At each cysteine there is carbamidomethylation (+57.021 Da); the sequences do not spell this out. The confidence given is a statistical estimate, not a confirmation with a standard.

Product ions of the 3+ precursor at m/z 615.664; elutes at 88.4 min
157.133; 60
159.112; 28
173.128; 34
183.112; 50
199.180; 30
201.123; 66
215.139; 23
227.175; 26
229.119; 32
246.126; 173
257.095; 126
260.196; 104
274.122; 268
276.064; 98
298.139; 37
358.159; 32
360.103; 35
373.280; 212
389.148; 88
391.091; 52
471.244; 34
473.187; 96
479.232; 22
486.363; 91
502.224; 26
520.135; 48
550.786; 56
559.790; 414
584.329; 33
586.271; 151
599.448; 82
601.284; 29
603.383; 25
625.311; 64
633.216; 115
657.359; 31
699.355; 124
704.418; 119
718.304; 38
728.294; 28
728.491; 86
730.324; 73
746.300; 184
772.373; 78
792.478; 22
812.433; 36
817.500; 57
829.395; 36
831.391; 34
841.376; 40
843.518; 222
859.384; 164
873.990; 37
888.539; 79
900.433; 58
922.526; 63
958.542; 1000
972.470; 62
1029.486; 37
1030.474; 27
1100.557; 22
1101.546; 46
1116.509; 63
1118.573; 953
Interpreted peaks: 704.418 -> y6 | 817.500 -> y7 | 888.539 -> y8 | 229.119 -> b2 | 601.284 -> b5 | 730.324 -> b6 | 829.395 -> b7 | 479.232 -> b8²⁺ | 201.123 -> a2
Top candidate: VEKEDEVQAITTLIEK 0.90
PTMs: none | Calculated mass: 1843.9779 Da | Share of listed intensity explained: 8% | Cleavages seen: 7 of 15 | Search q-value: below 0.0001 | Neutral mass: 1843.970 Da | Residues whose order the peaks leave open: V1-E2, K3-D5, T11-K16
Likely interfering peptide: ICDDELILIK, charge 2, m/z 616.33; its peaks: 260.196 -> y2 | 274.122 -> b2 | 373.280 -> y3 | 389.148 -> b3 | 486.363 -> y4 | 599.448 -> y5 | 633.216 -> b5 | 728.491 -> y6 | 746.300 -> b6 | 843.518 -> y7 | 859.384 -> b7 | 958.542 -> y8 | 972.470 -> b8 | 1118.573 -> y9

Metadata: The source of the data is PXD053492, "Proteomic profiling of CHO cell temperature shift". Origin (species): Cricetulus griseus. Sample details: strain: CHO-K1 (monoclonal antibody producing); material: cells; medium: SFM-II; treatment: temperature shift to 31 °C. Proteolysis: trypsin. Instrument used: Orbitrap Eclipse. Fragmentation used: HCD.